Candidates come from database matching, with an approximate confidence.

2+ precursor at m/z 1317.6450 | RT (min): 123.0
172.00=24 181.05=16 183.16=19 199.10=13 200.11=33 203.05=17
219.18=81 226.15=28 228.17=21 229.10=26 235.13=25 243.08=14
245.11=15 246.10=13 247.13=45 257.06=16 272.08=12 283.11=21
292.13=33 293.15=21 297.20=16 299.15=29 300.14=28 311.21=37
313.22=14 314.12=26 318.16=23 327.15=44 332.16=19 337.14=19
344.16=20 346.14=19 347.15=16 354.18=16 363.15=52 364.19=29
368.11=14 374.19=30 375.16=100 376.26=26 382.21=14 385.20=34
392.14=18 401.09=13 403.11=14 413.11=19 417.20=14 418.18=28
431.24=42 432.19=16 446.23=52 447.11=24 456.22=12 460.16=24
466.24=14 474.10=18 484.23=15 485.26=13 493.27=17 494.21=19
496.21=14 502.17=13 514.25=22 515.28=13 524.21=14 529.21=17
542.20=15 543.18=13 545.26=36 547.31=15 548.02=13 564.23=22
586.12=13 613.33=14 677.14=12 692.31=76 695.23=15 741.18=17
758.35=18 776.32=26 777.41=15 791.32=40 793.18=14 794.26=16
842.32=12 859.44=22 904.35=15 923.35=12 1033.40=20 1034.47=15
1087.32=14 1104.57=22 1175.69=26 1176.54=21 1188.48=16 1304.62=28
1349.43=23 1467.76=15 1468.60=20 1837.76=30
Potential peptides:
* FVQAYQSDEVYEAANKVFNGGAVK, 99%
Modifications: none
Chemical formula: C119H176N30O38
Monoisotopic mass: 2633.2762 Da
Precursor mass error: -0.3 ppm
Share of listed intensity explained: 35%
Backbone bonds with an ion: 14 of 23
Organism: Escherichia coli
Observed mass: 2633.275 Da
Order taken from the database: F1-V2, Y5-V10, N15-K16, G21-A22, V23-K24
Annotated peaks: a2 219.18, y2-H2O 228.17, b2-H2O or y2-NH3 229.10, y2 246.10, b2 247.13, y3-H2O 299.15, y4 374.19, b3 375.16, b3 iso1 376.26, a4 418.18, y5 431.24, y5 iso1 432.19, b4 446.23, y6 545.26, y7 692.31, y8 791.32, y10 1033.40, y10 iso1 1034.47, y11 1104.57, y12 1175.69, y12 iso1 1176.54, y13 1304.62, y14 1467.76

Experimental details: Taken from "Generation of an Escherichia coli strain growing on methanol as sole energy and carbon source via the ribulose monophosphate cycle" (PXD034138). The sample was taken from Escherichia coli. Recorded for this sample: material: cells. The peptides result from digestion with trypsin. For these measurements the instrument was Orbitrap Fusion Lumos. Fragment masses are of low resolution, good to about 0.5 m/z.